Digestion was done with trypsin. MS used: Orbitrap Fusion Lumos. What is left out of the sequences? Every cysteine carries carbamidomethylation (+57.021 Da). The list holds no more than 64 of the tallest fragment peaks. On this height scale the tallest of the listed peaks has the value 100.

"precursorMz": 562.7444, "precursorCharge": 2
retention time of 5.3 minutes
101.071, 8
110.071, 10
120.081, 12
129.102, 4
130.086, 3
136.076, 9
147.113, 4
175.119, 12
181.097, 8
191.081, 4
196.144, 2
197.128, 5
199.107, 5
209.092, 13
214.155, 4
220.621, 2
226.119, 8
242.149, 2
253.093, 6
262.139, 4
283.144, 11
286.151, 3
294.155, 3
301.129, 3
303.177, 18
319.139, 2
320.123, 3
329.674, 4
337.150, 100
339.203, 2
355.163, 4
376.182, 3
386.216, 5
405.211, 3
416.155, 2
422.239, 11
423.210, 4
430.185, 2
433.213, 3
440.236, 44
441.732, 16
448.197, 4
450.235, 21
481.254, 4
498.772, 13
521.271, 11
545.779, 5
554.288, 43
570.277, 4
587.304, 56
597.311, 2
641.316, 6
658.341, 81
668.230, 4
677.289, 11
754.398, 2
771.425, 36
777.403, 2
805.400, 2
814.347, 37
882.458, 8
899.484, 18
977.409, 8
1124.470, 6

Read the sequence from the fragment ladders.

The neutral mass is 1123.474 Da for the 2+ precursor at m/z 562.7444.

y series, read from the C-terminus, starting from water plus a proton (19.018):
y1 147.113: +128.095 = K
y2 262.139: +115.026 = D
y3 376.182: +114.043 = N
y5 677.289: +301.107 = tentatively D + W, order unknown
y6 814.347: +137.058 = H
y7 977.409: +163.062 = Y
Subtract the last y ion from the whole peptide (MH+): 147.07 = F

These steps get as far as FYH[gap 301.107]NDK, leaving the gaps open.

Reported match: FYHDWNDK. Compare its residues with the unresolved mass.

301.107 Da is DW, whose residues add up to 301.106.
Total: 1123.472 Da calculated, 1123.474 Da from the precursor.

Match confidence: 0.99
Interpreted peaks: 110.071 = imm. H; 120.081 = imm. F; 129.102 = y1-H2O; 130.086 = y1-NH3; 136.076 = imm. Y; 147.113 = y1; 262.139 = y2; 283.144 = a2; 376.182 = y3; 430.185 = b3-H2O; 448.197 = b3; 677.289 = y5; 814.347 = y6; 977.409 = y7